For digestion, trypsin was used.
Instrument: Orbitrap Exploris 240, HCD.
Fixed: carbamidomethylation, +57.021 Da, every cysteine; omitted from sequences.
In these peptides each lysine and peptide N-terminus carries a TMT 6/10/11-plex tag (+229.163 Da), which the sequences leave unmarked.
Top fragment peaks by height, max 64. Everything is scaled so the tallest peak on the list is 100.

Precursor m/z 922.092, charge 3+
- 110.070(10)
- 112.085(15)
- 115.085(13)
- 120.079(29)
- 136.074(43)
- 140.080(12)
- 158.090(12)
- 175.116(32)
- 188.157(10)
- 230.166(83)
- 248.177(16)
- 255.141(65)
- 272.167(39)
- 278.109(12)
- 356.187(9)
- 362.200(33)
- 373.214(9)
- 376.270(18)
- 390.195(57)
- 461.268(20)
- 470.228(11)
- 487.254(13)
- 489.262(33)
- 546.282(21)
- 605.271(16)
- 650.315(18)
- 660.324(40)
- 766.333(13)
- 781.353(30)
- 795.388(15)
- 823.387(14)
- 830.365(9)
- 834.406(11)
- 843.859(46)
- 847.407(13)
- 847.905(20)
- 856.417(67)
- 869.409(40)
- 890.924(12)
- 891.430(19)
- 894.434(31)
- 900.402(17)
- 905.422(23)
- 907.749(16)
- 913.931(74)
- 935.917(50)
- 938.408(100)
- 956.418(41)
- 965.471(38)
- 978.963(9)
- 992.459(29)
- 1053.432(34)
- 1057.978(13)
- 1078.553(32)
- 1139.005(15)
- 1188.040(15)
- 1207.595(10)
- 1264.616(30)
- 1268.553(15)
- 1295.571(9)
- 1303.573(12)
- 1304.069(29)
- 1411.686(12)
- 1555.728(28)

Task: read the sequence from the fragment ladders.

Charge 3+ and m/z 922.092 put the neutral mass of the precursor at 2763.254 Da.

Reading the y ions from the C-terminus, with water plus a proton (19.018) as the start:
y1 175.116: +156.098 = R
y2 272.167: +97.051 = P
y3 373.214: +101.047 = T
y4 487.254: +114.040 = N
y5 650.315: +163.061 = Y
y6 781.353: +131.038 = M
y7 894.434: +113.081 = L/I
y8 965.471: +71.037 = A
y9 1078.553: +113.082 = L/I
y10 1207.595: +129.042 = E
y11 1264.616: +57.021 = G
y12 1411.686: +147.070 = F
y14 1555.728: +144.042 = tentatively G + S, order unknown
From the last y ion to the intact peptide (MH+): 1208.53 = a gap, not read here

The b series is read from the N-terminus and starts from a proton (1.007):
b1 390.195: +389.188 = C(+57.02) with the terminal +229.16
b2 489.262: +99.067 = V
b3 546.282: +57.020 = G
b4 660.324: +114.042 = N
b5 823.387: +163.063 = Y
b6 938.408: +115.021 = D
b7 1053.432: +115.024 = possibly D

Given the precursor mass, the b ion at 1053.432 and the y ion at 1555.728 break bonds that are 156.11 apart: R

What the steps support is CVGNYD[gap 115.024]R[gap 144.042]FGELALMYNTPR; they leave the rest open. Any L could be I.

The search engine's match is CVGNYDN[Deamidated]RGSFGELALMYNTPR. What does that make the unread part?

Gap 115.024 -> N[Deamidated] (115.027)
Gap 144.042 -> GS (144.053)
The peptide's calculated mass is 2763.295 Da.

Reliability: 99%
Identified fragments:
112.085 → immonium R-NH3
120.079 → immonium F
136.074 → immonium Y
158.090 → y(1)-NH3
175.116 → y(1)
230.166 → intact tag
255.141 → y(2)-NH3
272.167 → y(2)
278.109 → int NY
356.187 → y(3)-NH3
362.200 → a(1)
373.214 → y(3)
390.195 → b(1)
461.268 → a(2)
470.228 → y(4)-NH3
487.254 → y(4)
489.262 → b(2)
546.282 → b(3)
605.271 → b(8)++
650.315 → y(5)
660.324 → b(4)
781.353 → y(6)
795.388 → a(5)
823.387 → b(5)
843.859 → b(13)++
847.407 → y(15)-H2O++
847.905 → y(15)-NH3++
856.417 → y(15)++
894.434 → y(7)
900.402 → b(14)++
905.422 → y(16)-NH3++
913.931 → y(16)++
935.917 → b(15)++
938.408 → b(6)
965.471 → y(8)
992.459 → b(16)++
1053.432 → b(7)
1057.978 → b(17)++
1078.553 → y(9)
1188.040 → y(21)++
1207.595 → y(10)
1264.616 → y(11)
1295.571 → b(21)++
1411.686 → y(12)
1555.728 → y(14)